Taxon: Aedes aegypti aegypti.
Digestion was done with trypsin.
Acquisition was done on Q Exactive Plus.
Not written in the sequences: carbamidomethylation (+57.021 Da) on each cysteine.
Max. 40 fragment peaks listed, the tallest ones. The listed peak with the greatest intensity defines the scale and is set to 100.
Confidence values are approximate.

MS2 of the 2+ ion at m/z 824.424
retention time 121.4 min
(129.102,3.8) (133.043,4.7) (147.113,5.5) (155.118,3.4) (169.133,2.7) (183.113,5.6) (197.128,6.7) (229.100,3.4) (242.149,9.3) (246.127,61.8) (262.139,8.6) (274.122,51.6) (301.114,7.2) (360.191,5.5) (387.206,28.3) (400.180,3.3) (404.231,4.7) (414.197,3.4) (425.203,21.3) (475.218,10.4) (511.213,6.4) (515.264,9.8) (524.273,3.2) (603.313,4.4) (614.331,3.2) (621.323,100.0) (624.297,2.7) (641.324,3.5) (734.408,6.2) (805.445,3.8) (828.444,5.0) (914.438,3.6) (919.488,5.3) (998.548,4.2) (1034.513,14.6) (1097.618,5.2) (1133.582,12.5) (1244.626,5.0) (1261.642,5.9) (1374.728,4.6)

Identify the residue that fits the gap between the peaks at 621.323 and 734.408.
Gap of 113.085 observed, consistent with residue mass 113.084 for leucine or isoleucine (L/I).

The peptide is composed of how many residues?
It contains 14 residues.

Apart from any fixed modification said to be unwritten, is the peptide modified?
No modification to report.

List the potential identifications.
CLLQVDNAIPVYDK
ID confidence: high
Next best: none found

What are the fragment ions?
621.323 -> y5, 246.127 -> a2, 274.122 -> b2, 387.206 -> b3, 425.203 -> y3, 1034.513 -> y9, 1133.582 -> y10, 475.218 -> int. PVYD, 515.264 -> b4, 242.149 -> int. LQ, 262.139 -> y2, 301.114 -> int. DNA, 197.128 -> int. PV, 734.408 -> y6, 1261.642 -> y11, 147.113 -> y1, 360.191 -> int. PVY, 919.488 -> y8, 133.043 -> a1, 1374.728 -> y12, 603.313 -> y5-H2O, 805.445 -> y7, 129.102 -> y1-H2O, 914.438 -> b8, 414.197 -> int. DNAI, 400.180 -> int. VDNA, 524.273 -> y4, 614.331 -> b5, 169.133 -> int. PV-CO

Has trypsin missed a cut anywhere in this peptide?
No site was missed.

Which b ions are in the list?
b2, b3, b4, b5 and b8.